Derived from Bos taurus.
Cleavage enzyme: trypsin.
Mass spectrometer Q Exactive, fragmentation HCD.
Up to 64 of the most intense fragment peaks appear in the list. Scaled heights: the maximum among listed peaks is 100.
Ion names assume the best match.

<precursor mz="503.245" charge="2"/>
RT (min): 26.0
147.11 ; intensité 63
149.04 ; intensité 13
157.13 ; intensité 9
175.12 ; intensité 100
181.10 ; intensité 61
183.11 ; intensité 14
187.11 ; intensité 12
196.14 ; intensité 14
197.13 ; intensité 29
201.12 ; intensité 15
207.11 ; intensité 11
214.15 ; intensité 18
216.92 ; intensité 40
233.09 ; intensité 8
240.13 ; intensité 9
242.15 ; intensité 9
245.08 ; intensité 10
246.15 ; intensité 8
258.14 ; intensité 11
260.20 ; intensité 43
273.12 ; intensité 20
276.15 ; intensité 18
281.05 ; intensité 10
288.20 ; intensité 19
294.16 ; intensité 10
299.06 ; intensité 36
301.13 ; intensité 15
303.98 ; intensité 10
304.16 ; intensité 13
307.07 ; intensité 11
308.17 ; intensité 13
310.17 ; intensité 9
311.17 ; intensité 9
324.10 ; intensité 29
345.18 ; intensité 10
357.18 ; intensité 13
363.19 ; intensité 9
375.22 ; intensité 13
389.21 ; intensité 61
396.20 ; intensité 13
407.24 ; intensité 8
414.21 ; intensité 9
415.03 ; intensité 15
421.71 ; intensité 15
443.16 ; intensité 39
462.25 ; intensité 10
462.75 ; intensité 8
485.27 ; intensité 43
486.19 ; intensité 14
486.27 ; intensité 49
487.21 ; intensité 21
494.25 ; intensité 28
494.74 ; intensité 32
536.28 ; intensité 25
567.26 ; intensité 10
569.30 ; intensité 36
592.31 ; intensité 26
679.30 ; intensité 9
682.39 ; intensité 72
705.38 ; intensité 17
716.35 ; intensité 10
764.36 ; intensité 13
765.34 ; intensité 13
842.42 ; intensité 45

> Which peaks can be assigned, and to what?
  147.11 y1
  258.14 y2-H2O
  276.15 y2
  294.16 internal GHV
  308.17 internal LGH
  324.10 b2
  375.22 y3
  407.24 internal LGHV
  421.71 y7^2
  569.30 y5
  682.39 y6
  842.42 y7

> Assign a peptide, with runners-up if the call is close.
YC[Carbamidomethyl]LGHVEK [confident, 99%]

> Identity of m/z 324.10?
Identity of m/z 324.10: b2 - the first 2 residues (YC), charge 1+.

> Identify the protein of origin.
Phosphomannomutase 2 (PMM2, Q3SZJ9), residues 191 to 198.

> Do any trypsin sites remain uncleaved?
None present.

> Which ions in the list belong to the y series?
y1, y2, y3, y5, y6 and y7.